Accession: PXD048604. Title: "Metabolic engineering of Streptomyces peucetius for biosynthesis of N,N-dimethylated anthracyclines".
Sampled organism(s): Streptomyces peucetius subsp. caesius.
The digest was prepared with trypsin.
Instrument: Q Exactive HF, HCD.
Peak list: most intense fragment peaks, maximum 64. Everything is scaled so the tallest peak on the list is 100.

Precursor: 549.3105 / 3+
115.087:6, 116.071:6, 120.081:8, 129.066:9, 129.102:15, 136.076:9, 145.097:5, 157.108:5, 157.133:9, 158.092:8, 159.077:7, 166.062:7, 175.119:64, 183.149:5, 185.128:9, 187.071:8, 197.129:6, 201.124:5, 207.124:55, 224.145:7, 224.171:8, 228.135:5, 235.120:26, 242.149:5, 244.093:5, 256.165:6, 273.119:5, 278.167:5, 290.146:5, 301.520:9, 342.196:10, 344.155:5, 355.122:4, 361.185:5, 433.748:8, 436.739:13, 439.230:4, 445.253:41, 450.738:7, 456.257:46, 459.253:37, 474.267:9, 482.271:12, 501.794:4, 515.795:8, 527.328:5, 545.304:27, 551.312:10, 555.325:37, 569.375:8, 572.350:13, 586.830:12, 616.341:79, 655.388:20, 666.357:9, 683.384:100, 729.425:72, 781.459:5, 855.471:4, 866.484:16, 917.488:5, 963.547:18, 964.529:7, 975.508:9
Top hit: RLGEVQPHLAALADR, probability 0.99
Formula: C71H120N24O21
Calculated monoisotopic mass: 1644.9060 Da
Precursor mass error: +2.2 ppm
Explained intensity: 78%
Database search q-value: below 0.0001
Matched peaks:
115.087:6 none, 116.071:6 none, 120.081:8 none, 129.066:9 none, 129.102:15 none, 136.076:9 none, 145.097:5 none, 157.108:5 y1-H2O, 157.133:9 int(LA-CO), 158.092:8 y1-NH3, 159.077:7 int(GE-CO), 166.062:7 none, 175.119:64 y1, 183.149:5 none, 185.128:9 int(LA), 187.071:8 int(GE), 197.129:6 none, 201.124:5 none, 207.124:55 int(PH-CO), 224.145:7 none, 224.171:8 none, 228.135:5 int(VQ), 235.120:26 int(PH), 242.149:5 none, 244.093:5 none, 256.165:6 int(LAA), 273.119:5 y2-NH3, 278.167:5 b5++, 290.146:5 y2, 301.520:9 none, 342.196:10 b6++, 344.155:5 y3-NH3, 355.122:4 none, 361.185:5 y3, 433.748:8 y8++, 436.739:13 none, 439.230:4 b4-NH3, 445.253:41 none, 450.738:7 b8-NH3++, 456.257:46 b4, 459.253:37 b8++, 474.267:9 y4, 482.271:12 y9++, 501.794:4 none, 515.795:8 b9++, 527.328:5 a5, 545.304:27 y5, 551.312:10 b10++, 555.325:37 b5, 569.375:8 none, 572.350:13 none, 586.830:12 b11++, 616.341:79 y6, 655.388:20 a6, 666.357:9 b6-NH3, 683.384:100 b6, 729.425:72 y7, 781.459:5 none, 855.471:4 none, 866.484:16 y8, 917.488:5 b8, 963.547:18 y9, 964.529:7 none, 975.508:9 none